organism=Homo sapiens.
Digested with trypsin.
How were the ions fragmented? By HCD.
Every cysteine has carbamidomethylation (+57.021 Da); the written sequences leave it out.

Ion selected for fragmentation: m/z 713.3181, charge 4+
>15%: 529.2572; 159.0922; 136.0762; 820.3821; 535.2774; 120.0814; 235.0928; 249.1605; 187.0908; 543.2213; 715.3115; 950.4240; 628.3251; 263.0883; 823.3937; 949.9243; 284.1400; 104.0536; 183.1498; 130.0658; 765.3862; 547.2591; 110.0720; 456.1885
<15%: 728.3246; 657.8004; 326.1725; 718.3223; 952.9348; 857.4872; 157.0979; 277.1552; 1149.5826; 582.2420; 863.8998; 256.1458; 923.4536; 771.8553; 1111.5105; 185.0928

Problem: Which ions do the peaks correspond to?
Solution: imm(M) (104.0536), imm(H) (110.0720), imm(F) (120.0814), imm(Y) (136.0762), int. GV (157.0979), imm(W) (159.0922), int. SP (185.0928), a2 (235.0928), int. PW-CO (256.1458), b2 (263.0883), int. PW (284.1400), int. PID (326.1725), int. PWGD (456.1885), y4 (529.2572), int. PWGDS (543.2213), y14^3+ (547.2591), b5 (582.2420), y5 (628.3251), y11^2+ (657.8004), y12^2+ (715.3115), y6 (765.3862), y13^2+ (771.8553), y14^2+ (820.3821), y15^2+ (863.8998), y8 (923.4536), y17^2+ (949.9243), y17^2+ M+1 (950.4240)

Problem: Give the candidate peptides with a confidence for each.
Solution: MMYGVSPWGDSPIDFEDSAHVPCPR
ID confidence: secure
Runners-up: n/a

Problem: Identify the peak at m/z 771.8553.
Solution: The annotation at m/z 771.8553 is y13^2+, which stands for the last 13 residues (IDFEDSAHVPCPR), charge 2+.